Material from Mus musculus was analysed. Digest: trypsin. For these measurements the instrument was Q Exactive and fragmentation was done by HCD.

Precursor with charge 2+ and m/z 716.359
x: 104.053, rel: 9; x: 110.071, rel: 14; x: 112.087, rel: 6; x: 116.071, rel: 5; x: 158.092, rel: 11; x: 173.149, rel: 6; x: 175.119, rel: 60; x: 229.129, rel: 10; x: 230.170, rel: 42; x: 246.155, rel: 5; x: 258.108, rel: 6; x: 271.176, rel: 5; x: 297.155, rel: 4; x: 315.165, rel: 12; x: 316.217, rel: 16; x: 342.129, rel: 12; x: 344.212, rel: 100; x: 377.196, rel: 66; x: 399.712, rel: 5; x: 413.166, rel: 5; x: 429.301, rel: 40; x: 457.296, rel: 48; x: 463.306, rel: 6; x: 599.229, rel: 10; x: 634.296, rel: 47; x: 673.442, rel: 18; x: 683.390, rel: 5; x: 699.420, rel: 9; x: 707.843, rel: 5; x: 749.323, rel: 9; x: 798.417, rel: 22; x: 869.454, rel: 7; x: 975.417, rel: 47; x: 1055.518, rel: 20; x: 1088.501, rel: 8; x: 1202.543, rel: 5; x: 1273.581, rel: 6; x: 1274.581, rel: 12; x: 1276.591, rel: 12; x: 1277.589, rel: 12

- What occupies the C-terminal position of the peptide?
  Residue: arginine (R).

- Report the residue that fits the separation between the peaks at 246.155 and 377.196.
  The spacing comes out at 131.041. That corresponds to methionine (M), residue mass 131.040.

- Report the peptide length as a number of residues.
  11 amino acid residues.

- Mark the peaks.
  175.119 [y1+ +R], 246.155 [y2+ +A], 377.196 [y3+ +M], 634.296 [y6+ +AAD], 749.323 [y7+ +D], 975.417 [y9+ +PE], 1088.501 [y10+ +I], 344.212 [b1+ +[TMT6plex]-N], 457.296 [b2+ +I], 683.390 [b4+ +PE], 798.417 [b5+ +D], 869.454 [b6+ +A], 1055.518 [b8+ +AD], 158.092 [y1-NH3+], 229.129 [y2-NH3+], 316.217 [a1+], 429.301 [a2+], 707.843 [parent-NH3++], 258.108 [internal DAA], 342.129 [internal PED], 413.166 [internal PEDA], 599.229 [internal PEDAAD], 104.053 [M immonium], 112.087 [R-NH3 immonium], 230.170 [whole tag]

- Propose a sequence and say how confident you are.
  [TMT6plex]-NIPEDAADMAR, probability 0.99

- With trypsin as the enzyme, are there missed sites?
  Count: 0.

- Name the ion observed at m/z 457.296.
  The peak at m/z 457.296 is the ion b2+, which here means the first 2 residues (NI), charge 1+.

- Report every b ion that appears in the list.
  b1, b2, b4, b5, b6 and b8.

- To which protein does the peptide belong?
  Bifunctional purine biosynthesis protein ATIC (Atic, Q9CWJ9), residues 80 to 90.